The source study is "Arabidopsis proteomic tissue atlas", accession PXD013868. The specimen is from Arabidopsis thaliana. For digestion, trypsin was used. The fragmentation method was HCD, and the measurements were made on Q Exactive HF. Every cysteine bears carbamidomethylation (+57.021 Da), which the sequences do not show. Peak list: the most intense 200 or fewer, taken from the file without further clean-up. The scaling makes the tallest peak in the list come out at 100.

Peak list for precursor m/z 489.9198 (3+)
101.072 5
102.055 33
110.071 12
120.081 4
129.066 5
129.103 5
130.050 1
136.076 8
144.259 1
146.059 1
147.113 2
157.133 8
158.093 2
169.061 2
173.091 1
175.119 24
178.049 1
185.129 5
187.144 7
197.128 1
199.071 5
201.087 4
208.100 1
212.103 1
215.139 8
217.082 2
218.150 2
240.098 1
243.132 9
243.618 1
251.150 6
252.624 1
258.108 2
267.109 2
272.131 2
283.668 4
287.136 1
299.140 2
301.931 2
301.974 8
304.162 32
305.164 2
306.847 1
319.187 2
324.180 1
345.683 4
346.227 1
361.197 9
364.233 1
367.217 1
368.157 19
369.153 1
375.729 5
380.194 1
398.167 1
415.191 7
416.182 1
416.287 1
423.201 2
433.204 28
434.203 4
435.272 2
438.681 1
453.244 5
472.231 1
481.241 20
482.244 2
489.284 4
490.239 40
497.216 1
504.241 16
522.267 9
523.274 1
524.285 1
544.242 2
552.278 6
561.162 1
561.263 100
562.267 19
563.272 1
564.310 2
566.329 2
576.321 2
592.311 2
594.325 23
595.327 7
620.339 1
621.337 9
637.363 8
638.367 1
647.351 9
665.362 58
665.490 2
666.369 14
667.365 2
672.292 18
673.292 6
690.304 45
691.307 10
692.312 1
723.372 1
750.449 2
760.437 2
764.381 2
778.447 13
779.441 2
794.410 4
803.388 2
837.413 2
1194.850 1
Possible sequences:
1. TEHLLALEGAEER: confident, 99%
Precursor mass error: +0.7 ppm | Intensity explained: 76% | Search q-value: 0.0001 | Order taken from the database: T1-H3
Fragment assignments:
y1	175.119
y2	304.162
y3	433.204
y4	504.241
y4²⁺	252.624
y5	561.263
y6	690.304
y7	803.388
b3	368.157
b4	481.241
b5	594.325
b6	665.362
b7	778.447
y1-NH3	158.093
y2-NH3	287.136
y3-H2O	415.191
y3-NH3	416.182
y3-H2O²⁺	208.100
y4-H2O²⁺	243.618
y5-H2O²⁺	272.131
y6-H2O	672.292
b6-H2O	647.351
b6-H2O²⁺	324.180
b7-H2O	760.437
a4	453.244
a5	566.329
a6	637.363
a7	750.449
GA-CO internal	101.072
GA internal	129.066
LA-CO internal	157.133
AE-CO internal	173.091
LA internal	185.129
AE internal	201.087
LE-CO internal	215.139
EGA-H2O internal	240.098
LE internal	243.132
HL internal	251.150
EGA internal	258.108
EH internal	267.109
HLL internal	364.233
EHL internal	380.194
HLLA internal	435.272
E immonium	102.055
H immonium	110.071
y2 iso1	305.164
b4 iso1	482.244
y5 iso1	562.267
y5 iso2	563.272
b5 iso1	595.327
a6 iso1	638.367
b6 iso1	666.369
y6-H2O iso1	673.292
y6 iso1	691.307
y6 iso2	692.312